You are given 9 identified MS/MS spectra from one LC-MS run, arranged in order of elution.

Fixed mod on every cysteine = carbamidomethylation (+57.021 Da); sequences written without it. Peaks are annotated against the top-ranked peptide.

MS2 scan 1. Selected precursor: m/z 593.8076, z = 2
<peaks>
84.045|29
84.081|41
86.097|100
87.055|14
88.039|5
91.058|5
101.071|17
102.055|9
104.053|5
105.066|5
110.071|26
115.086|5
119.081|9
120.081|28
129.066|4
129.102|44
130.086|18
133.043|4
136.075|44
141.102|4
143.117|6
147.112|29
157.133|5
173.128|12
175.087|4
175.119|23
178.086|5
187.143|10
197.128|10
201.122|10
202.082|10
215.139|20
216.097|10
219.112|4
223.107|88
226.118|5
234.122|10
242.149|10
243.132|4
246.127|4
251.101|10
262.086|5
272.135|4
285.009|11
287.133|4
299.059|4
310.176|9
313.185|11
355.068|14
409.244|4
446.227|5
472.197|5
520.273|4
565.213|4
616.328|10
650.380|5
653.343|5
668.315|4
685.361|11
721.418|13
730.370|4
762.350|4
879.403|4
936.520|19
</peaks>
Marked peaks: y1 147.112, y2 310.176, y3 409.244, y5 650.380, y6 721.418, y8 936.520, b2 251.101, y1-H2O 129.102, y1-NH3 130.086, y4-NH3 520.273, a2 223.107, int. SQA 287.133, int. QAL 313.185, immonium Q-NH3 84.045, immonium K-NH3 84.081, immonium L/I 86.097, immonium Q 101.071, immonium Y 136.075
Plausible peptides: {"SYSQALQVYK": "99%"}
Precursor mass error: -2.0 ppm
Matched intensity: 56%
Taxon: Mytilus edulis

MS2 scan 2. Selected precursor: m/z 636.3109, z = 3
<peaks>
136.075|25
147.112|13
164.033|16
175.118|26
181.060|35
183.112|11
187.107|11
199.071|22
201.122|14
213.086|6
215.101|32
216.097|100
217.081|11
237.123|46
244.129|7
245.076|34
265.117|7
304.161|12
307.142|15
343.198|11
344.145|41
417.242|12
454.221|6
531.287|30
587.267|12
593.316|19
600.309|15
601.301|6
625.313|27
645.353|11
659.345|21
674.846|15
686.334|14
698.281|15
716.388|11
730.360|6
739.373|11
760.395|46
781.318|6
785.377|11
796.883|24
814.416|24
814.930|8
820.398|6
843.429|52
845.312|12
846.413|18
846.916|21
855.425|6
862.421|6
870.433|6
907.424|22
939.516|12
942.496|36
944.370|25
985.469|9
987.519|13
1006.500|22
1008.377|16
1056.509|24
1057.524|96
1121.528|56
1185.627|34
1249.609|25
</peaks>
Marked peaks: y1 175.118, y2 304.161, y3 417.242, y4 531.287, y5 659.345, y6 760.395, y7 907.424, y7++ 454.221, y8 1006.500, y9 1121.528, y10 1249.609, y10++ 625.313, y11++ 674.846, y12++ 739.373, y13++ 796.883, y14++ 846.413, b2 216.097, y7-CH4SO 843.429, y8-CH4SO 942.496, y9-CH4SO 1057.524, y10-CH4SO 1185.627, y10-CH4SO++ 593.316, y12-H2O++ 730.360, y14-CH4SO++ 814.416, b2-NH3 199.071, int. VKD 343.198, int. VDE 344.145, y14++ M+1 846.916
Plausible peptides: {"SQVDEVKDVM(ox)TQNIER": "99%"}
Precursor mass error: +0.3 ppm
Matched intensity: 61%
Taxon: Mytilus edulis

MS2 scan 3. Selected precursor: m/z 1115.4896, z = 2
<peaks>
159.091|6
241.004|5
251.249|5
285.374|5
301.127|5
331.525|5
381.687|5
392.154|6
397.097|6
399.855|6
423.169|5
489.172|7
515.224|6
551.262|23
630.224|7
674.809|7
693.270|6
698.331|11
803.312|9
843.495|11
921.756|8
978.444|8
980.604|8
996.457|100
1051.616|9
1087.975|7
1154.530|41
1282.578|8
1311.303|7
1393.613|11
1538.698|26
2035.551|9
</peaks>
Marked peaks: y5 551.262, y6 698.331, y9 996.457, y11 1154.530, y12 1282.578, y14 1538.698, b2 301.127, y9-H2O 978.444, y13-NH3 1393.613, b6-NH3 803.312, int. NNY 392.154, immonium W 159.091
Plausible peptides: {"WNNNYQQQGTPSNFSSTEK": "90%"}
Precursor mass error: -3.4 ppm
Matched intensity: 66%

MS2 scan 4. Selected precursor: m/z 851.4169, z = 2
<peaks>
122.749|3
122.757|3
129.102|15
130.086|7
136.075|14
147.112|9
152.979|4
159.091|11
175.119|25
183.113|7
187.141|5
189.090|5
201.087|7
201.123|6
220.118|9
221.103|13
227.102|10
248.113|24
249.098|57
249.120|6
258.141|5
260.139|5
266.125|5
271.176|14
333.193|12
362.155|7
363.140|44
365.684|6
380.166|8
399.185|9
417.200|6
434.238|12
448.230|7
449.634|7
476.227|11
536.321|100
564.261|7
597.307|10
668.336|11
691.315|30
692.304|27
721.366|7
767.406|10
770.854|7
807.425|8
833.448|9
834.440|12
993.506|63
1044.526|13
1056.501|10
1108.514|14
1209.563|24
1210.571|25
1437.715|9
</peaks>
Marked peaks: y1 147.112, y2 333.193, y3 434.238, y4 597.307, y5 668.336, y6 767.406, y8 993.506, y9 1108.514, y10 1209.563, b2 266.125, b3 380.166, y1-H2O 129.102, y1-NH3 130.086, b2-H2O 248.113, b2-NH3 249.098, b3-H2O 362.155, b3-NH3 363.140, b4-NH3 476.227, b6-H2O 691.315, b6-NH3 692.304, int. PE 227.102, immonium Y 136.075, immonium W 159.091, y10 M+1 1210.571
Plausible peptides: {"QHNITDPEVAYTWK": "99%"}
Precursor mass error: +2.0 ppm
Matched intensity: 58%

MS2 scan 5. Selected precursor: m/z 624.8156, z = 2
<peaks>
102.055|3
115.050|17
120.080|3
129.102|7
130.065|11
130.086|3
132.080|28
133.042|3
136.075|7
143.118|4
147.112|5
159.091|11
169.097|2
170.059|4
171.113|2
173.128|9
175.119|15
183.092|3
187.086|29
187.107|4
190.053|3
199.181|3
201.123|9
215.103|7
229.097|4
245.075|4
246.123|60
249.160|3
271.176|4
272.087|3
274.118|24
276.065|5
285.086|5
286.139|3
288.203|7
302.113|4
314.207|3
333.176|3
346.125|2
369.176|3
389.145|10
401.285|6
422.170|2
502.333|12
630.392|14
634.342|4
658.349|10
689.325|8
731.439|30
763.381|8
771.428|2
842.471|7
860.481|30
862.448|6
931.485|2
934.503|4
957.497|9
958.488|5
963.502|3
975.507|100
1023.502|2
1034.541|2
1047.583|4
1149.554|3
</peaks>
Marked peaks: y1 175.119, y2 288.203, y3 401.285, y4 502.333, y5 630.392, y6 731.439, y7 860.481, y8 975.507, b2 274.118, b3 389.145, y2-NH3 271.176, y7-H2O 842.471, y8-H2O 957.497, y8-NH3 958.488, a2 246.123, int. DE 245.075, int. WD 302.113, int. DET 346.125, immonium E 102.055, immonium W 159.091
Plausible peptides: {"SWDETQTLLR": "99%"}
Precursor mass error: +1.6 ppm
Matched intensity: 58%
Taxon: Mytilus edulis
Probable second peptide in the scan: VDATVETSLGEK (2+, m/z 624.82): y1 147.112, b2 215.103, b3 286.139, y3 333.176, y6 634.342, y7 763.381, y8 862.448, y9 963.502, y11 1149.554

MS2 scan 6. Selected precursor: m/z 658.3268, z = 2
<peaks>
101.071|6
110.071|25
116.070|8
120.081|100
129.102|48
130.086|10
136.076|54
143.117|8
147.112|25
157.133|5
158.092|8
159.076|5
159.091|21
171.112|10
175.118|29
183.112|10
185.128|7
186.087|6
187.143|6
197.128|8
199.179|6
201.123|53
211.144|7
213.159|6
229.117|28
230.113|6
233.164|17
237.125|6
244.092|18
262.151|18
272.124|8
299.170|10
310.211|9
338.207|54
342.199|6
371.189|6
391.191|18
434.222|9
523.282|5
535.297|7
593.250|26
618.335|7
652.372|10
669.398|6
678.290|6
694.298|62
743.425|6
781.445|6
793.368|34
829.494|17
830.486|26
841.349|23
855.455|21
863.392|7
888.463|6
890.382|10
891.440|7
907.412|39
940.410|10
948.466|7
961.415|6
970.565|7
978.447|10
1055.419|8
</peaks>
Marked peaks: y1 175.118, y2 262.151, y3 391.191, y5 593.250, y6 694.298, y7 793.368, y8 907.412, y9 978.447, b3 338.207, b5 523.282, y1-NH3 158.092, y8-NH3 890.382, y9-NH3 961.415, a2 197.128, a3 310.211, int. LAN 299.170, immonium Q 101.071
Plausible peptides: {"(pyro)-QLLANVTSDESR": "99%"}
Precursor mass error: -1.9 ppm
Matched intensity: 33%
Taxon: Mytilus edulis

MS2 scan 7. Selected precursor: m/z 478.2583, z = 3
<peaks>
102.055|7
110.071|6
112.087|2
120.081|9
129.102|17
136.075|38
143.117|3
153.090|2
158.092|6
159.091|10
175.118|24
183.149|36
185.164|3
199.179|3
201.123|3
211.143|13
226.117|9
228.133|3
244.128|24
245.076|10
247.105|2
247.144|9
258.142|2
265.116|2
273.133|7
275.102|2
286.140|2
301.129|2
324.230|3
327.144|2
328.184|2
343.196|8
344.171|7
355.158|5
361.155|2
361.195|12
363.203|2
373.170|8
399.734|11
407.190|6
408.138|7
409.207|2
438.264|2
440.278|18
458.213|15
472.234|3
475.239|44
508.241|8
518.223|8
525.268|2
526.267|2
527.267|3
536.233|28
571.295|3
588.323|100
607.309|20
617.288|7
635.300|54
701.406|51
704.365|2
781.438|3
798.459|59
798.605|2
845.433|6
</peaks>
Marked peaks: y1 175.118, y2 361.195, y3 475.239, y4 588.323, y5 701.406, y6 798.459, y6++ 399.734, b2 244.128, b3 373.170, b4 536.233, b5 635.300, b7 845.433, y1-NH3 158.092, y2-NH3 344.171, y3-NH3 458.213, y4-NH3 571.295, y6-NH3 781.438, b2-H2O 226.117, b3-H2O 355.158, b4-H2O 518.223, b5-H2O 617.288, a4 508.241, a5 607.309, int. PL-CO 183.149, int. PL 211.143, int. LN 228.133, int. DE 245.076, int. NW-CO 273.133, int. NW 301.129, int. DEY 408.138, immonium E 102.055, immonium R-NH3 112.087, immonium Y 136.075, immonium W 159.091
Plausible peptides: {"KDEYVPLLNWR": "99%"}
Precursor mass error: +1.4 ppm
Matched intensity: 84%
Taxon: Mytilus edulis

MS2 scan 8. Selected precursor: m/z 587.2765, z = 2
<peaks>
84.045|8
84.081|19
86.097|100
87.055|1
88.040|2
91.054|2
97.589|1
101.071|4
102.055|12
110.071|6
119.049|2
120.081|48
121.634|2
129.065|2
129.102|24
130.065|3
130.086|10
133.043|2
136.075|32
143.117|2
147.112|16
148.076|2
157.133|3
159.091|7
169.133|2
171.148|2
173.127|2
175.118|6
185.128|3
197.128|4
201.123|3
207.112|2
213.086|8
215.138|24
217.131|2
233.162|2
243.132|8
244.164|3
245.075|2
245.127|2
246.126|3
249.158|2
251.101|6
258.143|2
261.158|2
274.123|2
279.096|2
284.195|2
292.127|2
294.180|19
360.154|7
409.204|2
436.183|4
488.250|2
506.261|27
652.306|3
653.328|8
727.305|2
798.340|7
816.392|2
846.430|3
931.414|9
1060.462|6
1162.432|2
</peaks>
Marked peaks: y1 147.112, y2 294.180, y3 409.204, y4 506.261, y5 653.328, y6 816.392, y7 931.414, y8 1060.462, b2 243.132, y1-H2O 129.102, y1-NH3 130.086, y4-H2O 488.250, a2 215.138, int. PD 213.086, int. FP-CO 217.131, int. ED 245.075, int. FP 245.127, int. DY-CO 251.101, int. DY 279.096, int. FPD 360.154, immonium E-H2O 84.045, immonium K-NH3 84.081, immonium L/I 86.097, immonium D 88.040, immonium E 102.055, immonium F 120.081, immonium Y 136.075
Plausible peptides: {"LEDYFPDFK": "99%"}
Precursor mass error: -0.5 ppm
Matched intensity: 80%
Taxon: Mytilus edulis

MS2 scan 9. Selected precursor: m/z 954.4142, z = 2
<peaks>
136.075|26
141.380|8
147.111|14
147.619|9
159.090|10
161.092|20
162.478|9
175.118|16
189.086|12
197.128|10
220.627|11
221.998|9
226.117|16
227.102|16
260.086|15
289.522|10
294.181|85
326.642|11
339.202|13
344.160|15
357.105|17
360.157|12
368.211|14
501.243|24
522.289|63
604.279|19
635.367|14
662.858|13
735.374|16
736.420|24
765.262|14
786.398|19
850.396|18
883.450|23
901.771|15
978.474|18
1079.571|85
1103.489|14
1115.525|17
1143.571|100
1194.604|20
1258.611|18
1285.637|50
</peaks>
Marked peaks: y1 147.111, y2 294.181, y4 522.289, y5 635.367, y6 736.420, y7 883.450, y9 1143.571, y10 1258.611, b2 189.086, b8 765.262, y9-CH4SO 1079.571, y10-CH4SO 1194.604, a2 161.092, int. SDG 260.086, int. PYM(ox)TIL 735.374, immonium Y 136.075
Plausible peptides: {"TSDGSDSDPYM(ox)TILDFK": "99%"}
Precursor mass error: -0.2 ppm
Matched intensity: 57%
Taxon: Mytilus edulis

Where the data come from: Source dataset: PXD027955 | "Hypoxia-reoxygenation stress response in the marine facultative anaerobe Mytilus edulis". The sample originates from Mytilus edulis. Experimental condition: material: digestive gland mitochondria; extract: phosphoprotein enrichment; treatment: normoxic control. The protease here was trypsin. The instrument in this experiment was Q Exactive.